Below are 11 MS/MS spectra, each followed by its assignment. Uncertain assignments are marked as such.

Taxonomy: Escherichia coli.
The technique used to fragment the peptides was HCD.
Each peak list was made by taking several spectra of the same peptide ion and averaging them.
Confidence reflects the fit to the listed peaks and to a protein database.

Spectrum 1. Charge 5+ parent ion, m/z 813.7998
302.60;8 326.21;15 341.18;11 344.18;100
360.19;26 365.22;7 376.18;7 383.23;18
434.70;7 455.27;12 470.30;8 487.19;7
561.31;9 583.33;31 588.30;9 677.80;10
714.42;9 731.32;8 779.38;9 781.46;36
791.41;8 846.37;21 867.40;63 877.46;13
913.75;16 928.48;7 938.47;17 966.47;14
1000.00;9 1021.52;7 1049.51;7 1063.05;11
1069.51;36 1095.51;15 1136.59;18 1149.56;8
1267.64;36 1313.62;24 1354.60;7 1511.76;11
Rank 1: AFATGLPVFMVNTNTWQTSLSLQSFN(+0.98)LEVPVDDHER (tentative); AFATGLPVFMVN(+0.98)TNTWQTSLSLQSFNLEVPVDDHER (speculative); AFATGLPVFMVNTN(+0.98)TWQTSLSLQSFNLEVPVDDHER (speculative)
Fragment assignments (first sequence):
- b6+, 561.31
- y7+, 867.40
- y8+, 966.47
- y17++, 1000.00
- y9+, 1095.51
- y20-NH3++, 1149.56

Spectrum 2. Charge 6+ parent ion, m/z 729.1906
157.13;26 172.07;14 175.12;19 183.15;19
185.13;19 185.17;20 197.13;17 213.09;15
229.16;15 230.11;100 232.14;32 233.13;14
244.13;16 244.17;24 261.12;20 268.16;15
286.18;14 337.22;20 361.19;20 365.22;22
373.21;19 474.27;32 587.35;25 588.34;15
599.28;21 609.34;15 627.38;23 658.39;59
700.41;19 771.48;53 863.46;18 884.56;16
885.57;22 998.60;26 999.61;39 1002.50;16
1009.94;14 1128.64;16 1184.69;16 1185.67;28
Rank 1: ALSQFMLDLHTEQHGYSENYVPYLVNQDTLYGTGQLPK (tentative)
Fragment assignments:
- a2+, 157.13
- b2+, 185.13
- y2+, 244.17
- y7+, 700.41
- y8+, 863.46
- b9-NH3+, 1002.50

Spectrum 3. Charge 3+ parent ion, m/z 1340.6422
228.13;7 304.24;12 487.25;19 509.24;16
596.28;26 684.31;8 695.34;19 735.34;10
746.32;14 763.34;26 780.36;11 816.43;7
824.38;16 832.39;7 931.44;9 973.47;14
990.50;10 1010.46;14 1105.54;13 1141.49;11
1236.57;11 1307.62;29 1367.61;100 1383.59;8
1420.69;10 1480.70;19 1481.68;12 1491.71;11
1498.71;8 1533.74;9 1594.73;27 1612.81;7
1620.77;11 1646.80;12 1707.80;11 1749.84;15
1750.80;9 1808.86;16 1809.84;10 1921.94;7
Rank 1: AFNNYGLPIP(+15.99)TATGGATQSGYLTLN(+0.98)LPEMWEVSGYNR (fair); AFNNYGLPIPTATGGATQSGYLTLN(+0.98)LPEM(+15.99)WEVSGYNR (speculative)
Fragment assignments (first sequence):
- y4+, 509.24
- y5+, 596.28
- y11++, 684.31
- y6+, 695.34
- b7-NH3+, 763.34
- b7+, 780.36
- y7+, 824.38
- b9-NH3+, 973.47
- b9+, 990.50
- y8+, 1010.46
- y9+, 1141.49
- y11+, 1367.61
- y12+, 1480.70
- y12+ isotope, 1481.68
- y30++, 1620.77
- y15+, 1809.84

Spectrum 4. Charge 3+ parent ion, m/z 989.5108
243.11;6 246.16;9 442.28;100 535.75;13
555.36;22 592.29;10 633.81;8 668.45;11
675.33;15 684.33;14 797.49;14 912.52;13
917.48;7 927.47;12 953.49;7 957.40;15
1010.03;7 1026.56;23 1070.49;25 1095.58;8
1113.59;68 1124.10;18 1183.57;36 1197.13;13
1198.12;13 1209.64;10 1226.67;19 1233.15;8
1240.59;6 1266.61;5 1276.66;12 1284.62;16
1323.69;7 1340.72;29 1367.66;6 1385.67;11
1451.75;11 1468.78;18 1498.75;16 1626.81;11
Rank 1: AGNDAN(+0.98)RQELLTTLQNLSNDELLPVAR (good); AGN(+0.98)DANRQELLTTLQNLSNDELLPVAR (speculative)
Fragment assignments (first sequence):
- b3+, 243.11
- y2+, 246.16
- y4+, 442.28
- b10++, 535.75
- y5+, 555.36
- b11++, 592.29
- b12-H2O++, 633.81
- y6+, 668.45
- b13-H2O++, 684.33
- y7+, 797.49
- y8+, 912.52
- b17++, 927.47
- b9+, 957.40
- y9+, 1026.56
- b10+, 1070.49
- y10-H2O+, 1095.58
- y10+, 1113.59
- b11+, 1183.57
- y11-NH3+, 1209.64
- y11+, 1226.67
- b12-H2O+, 1266.61
- b12+, 1284.62
- y12-NH3+, 1323.69
- y12+, 1340.72
- b13-H2O+, 1367.66
- b13+, 1385.67
- y13-NH3+, 1451.75
- y13+, 1468.78
- b14+, 1498.75
- b15+, 1626.81

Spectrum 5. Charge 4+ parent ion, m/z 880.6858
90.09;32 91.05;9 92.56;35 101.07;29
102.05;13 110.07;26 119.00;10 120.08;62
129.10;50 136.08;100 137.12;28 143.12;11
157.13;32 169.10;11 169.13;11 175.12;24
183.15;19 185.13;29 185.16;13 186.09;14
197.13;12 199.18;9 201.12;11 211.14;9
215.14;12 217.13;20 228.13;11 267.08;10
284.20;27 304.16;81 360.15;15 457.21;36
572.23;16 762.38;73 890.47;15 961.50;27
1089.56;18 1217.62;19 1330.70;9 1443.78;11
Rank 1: ALYCTENNPPFDN(+0.98)GLLNAQLLQQAKPFVDER (tentative); ALYCTEN(+0.98)NPPFDNGLLNAQLLQQAKPFVDER (speculative); ALYCTENN(+0.98)PPFDNGLLNAQLLQQAKPFVDER (speculative); ALYCTENNPPFDNGLLN(+0.98)AQLLQQAKPFVDER (speculative)
Fragment assignments (first sequence):
- imm. Q, 101.07
- imm. E, 102.05
- imm. F, 120.08
- imm. Y, 136.08
- a2+, 157.13
- y1+, 175.12
- b2+, 185.13
- internal NA, 186.09
- internal LN, 228.13
- internal YC, 267.08
- internal GLL, 284.20
- y2+, 304.16
- internal PFD, 360.15
- internal PPFD, 457.21
- internal PPFDN(+0.98), 572.23
- y6+, 762.38
- y7+, 890.47
- y8+, 961.50
- y9+, 1089.56
- y10+, 1217.62
- y11+, 1330.70
- y12+, 1443.78

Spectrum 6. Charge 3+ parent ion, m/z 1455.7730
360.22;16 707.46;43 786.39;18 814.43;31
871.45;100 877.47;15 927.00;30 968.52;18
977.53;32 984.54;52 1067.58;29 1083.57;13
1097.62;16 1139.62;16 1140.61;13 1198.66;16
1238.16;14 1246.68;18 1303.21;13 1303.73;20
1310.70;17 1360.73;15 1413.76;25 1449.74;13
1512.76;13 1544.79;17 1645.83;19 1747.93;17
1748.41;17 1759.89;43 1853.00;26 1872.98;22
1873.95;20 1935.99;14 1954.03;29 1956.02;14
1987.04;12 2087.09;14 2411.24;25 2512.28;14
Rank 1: AGRPVLISTGDKDMAQLVTPN(+0.98)ITLINTMTNTILGPEEVVNK (tentative); AGRPVLISTGDKDMAQLVTPNITLIN(+0.98)TMTNTILGPEEVVNK (speculative)
Fragment assignments (first sequence):
- y3+, 360.22
- b7+, 707.46
- y7+, 814.43
- y8+, 871.45
- b17++, 877.47
- b18++, 927.00
- b19-H2O++, 968.52
- b19++, 977.53
- y9+, 984.54
- b11+, 1067.58
- b21++, 1083.57
- y10+, 1097.62
- y11+, 1198.66
- b24-H2O++, 1238.16
- b25++, 1303.73
- b13+, 1310.70
- b26++, 1360.73
- y13+, 1413.76
- precursor-H2O+++, 1449.74
- b15+, 1512.76
- y14+, 1544.79
- y15+, 1645.83
- b33++, 1747.93
- b33++ isotope, 1748.41
- y16+, 1759.89
- b18+, 1853.00
- y17+, 1872.98
- b19+, 1954.03
- y19+, 2087.09

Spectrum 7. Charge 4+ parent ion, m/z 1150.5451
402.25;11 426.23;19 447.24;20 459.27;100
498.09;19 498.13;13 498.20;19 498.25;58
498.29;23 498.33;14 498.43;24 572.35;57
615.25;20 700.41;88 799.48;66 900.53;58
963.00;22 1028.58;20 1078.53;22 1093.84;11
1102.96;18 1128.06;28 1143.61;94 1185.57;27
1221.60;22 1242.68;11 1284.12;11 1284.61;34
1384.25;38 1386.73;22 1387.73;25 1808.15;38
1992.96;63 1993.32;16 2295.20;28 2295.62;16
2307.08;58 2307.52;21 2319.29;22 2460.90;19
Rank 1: AALAETT(+79.97)PTTVNGGTVH(+79.97)FKGEVVNAAC(+57.02)AVDAGSVDQTVQLGQVR (speculative); AALAET(+79.97)TPTTVNGGTVH(+79.97)FKGEVVNAAC(+57.02)AVDAGSVDQTVQLGQVR (speculative); AALAETTPT(+79.97)TVNGGTVH(+79.97)FKGEVVNAAC(+57.02)AVDAGSVDQTVQLGQVR (speculative); AALAETTPTT(+79.97)VNGGTVH(+79.97)FKGEVVNAAC(+57.02)AVDAGSVDQTVQLGQVR (speculative)
Fragment assignments (first sequence):
- y3+, 402.25
- y4+, 459.27
- y5+, 572.35
- y6+, 700.41
- y7+, 799.48
- y8+, 900.53
- y9+, 1028.58
- y10+, 1143.61
- y11+, 1242.68
- y13+, 1386.73
- y13+ isotope, 1387.73

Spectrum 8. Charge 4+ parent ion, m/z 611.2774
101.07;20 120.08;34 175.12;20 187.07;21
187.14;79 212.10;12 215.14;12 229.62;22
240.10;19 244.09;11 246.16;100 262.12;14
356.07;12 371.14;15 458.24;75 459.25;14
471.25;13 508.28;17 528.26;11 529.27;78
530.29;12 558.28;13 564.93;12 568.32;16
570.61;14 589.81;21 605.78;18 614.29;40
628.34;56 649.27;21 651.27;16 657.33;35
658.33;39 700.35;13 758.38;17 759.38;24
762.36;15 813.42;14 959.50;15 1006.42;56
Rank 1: ADSGAQTNN(+0.98)GQANAAADAGQVAPDAR (fair); ADSGAQTN(+0.98)NGQANAAADAGQVAPDAR (speculative); ADSGAQTNNGQAN(+0.98)AAADAGQVAPDAR (speculative)
Fragment assignments (first sequence):
- imm. Q, 101.07
- y1+, 175.12
- b2+, 187.07
- y4++, 229.62
- internal DAG, 244.09
- y2+, 246.16
- y4+, 458.24
- y4+ isotope, 459.25
- y5+, 529.27
- y6+, 628.34
- y8+, 813.42

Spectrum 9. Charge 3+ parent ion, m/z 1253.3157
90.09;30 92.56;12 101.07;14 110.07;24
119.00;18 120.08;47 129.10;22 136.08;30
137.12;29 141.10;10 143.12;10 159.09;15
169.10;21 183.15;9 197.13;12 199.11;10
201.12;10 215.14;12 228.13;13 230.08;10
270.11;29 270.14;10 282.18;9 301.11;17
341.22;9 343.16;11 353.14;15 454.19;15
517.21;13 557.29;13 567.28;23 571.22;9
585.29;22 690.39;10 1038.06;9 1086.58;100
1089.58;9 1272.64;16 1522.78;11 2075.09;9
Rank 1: ACLNDAVELAPGDTTLVPTGLAIHIADPSLAAMMLPR (tentative)
Fragment assignments:
- imm. H, 110.07
- internal PGD, 270.11
- internal LAP, 282.18
- internal NDA, 301.11
- internal LND, 343.16
- b5+, 517.21
- b6-NH3+, 571.22
- internal PGDTTL, 585.29
- y20++, 1038.06
- y10+, 1086.58
- y12+, 1272.64
- y14+, 1522.78

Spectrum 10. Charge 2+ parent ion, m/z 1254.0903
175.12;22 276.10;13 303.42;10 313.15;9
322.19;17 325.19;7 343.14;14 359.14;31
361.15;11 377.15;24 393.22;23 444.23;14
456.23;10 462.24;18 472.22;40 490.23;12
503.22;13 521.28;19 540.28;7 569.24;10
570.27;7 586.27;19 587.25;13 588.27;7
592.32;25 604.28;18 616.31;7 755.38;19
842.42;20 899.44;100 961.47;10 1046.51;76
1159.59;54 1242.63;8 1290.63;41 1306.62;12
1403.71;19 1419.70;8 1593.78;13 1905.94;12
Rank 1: AGM(+15.99)TIN(+0.98)PTN(+0.98)WLMLFGSYAQAFR (firm)
Fragment assignments:
- y1+, 175.12
- b3+, 276.10
- b4-CH4SO+, 313.15
- y2+, 322.19
- b4-H2O+, 359.14
- b4+, 377.15
- y3+, 393.22
- a5+, 462.24
- b5-H2O+, 472.22
- b5+, 490.23
- y4+, 521.28
- b6-H2O+, 587.25
- y5+, 592.32
- y6+, 755.38
- y7+, 842.42
- y8+, 899.44
- y9+, 1046.51
- y10+, 1159.59
- y11+, 1290.63
- y12+, 1403.71

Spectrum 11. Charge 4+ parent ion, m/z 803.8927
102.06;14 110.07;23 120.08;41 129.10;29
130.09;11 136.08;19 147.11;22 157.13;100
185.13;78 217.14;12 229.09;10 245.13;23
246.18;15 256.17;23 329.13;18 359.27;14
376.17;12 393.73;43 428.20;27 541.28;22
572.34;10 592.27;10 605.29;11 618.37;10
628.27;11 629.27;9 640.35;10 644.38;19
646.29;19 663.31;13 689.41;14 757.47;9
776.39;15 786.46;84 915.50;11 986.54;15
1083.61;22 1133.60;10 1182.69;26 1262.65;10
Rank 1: ALSYN(+0.98)NIADTDAALEC(+57.02)VKEFAEPAC(+57.02)VIVK (tentative); ALSYNN(+0.98)IADTDAALEC(+57.02)VKEFAEPAC(+57.02)VIVK (tentative)
Fragment assignments (first sequence):
- imm. E, 102.06
- imm. F, 120.08
- y1-H2O+, 129.10
- y1-NH3+, 130.09
- imm. Y, 136.08
- y1+, 147.11
- a2+, 157.13
- b2+, 185.13
- y2+, 246.18
- internal AAL, 256.17
- internal PAC(+57.02), 329.13
- y3+, 359.27
- y7++, 393.73
- internal PAC(+57.02)V, 428.20
- internal PAC(+57.02)VI, 541.28
- internal PAC(+57.02)VIV, 640.35
- b6-H2O+, 646.29
- y6+, 689.41
- y7+, 786.46
- y8+, 915.50
- y9+, 986.54
- y10+, 1133.60
- y11+, 1262.65